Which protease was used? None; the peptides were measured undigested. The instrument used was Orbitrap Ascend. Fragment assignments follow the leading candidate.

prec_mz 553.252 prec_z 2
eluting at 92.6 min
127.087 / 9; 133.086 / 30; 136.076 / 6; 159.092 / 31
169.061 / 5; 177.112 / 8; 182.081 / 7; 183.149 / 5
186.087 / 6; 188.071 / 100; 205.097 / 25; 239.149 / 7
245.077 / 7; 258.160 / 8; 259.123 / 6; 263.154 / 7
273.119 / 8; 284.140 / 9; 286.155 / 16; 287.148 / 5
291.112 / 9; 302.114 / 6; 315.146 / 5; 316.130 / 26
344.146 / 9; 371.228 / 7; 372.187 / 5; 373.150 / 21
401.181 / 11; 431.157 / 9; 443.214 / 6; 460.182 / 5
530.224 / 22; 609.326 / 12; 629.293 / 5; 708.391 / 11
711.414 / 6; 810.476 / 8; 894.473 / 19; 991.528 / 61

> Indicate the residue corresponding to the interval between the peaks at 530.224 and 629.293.
Observed difference: 99.069. Matching residue: valine (V). Residue mass: 99.068.

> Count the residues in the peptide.
It has 9 residues.

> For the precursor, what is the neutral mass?
From (m/z − 1.00728) × 2 we get 1104.489 Da.

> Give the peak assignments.
mz,ion
205.097,y1 +W
286.155,b2 +VW
401.181,b3 +D
530.224,b4 +E
629.293,b5 +V
315.146,y2-H2O
316.130,y2-NH3
373.150,y3-NH3
460.182,y4-NH3
258.160,a2
273.119,int. SGQ
344.146,int. DEV
372.187,int. VSGQ
431.157,int. WDE
159.092,imm W

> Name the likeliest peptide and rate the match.
VWDEVSGQW
Probability correct: 99%

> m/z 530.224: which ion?
That peak, m/z 530.224, is b4: the first 4 residues (VWDE), charge 1+.

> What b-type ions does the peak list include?
b2, b3, b4 and b5.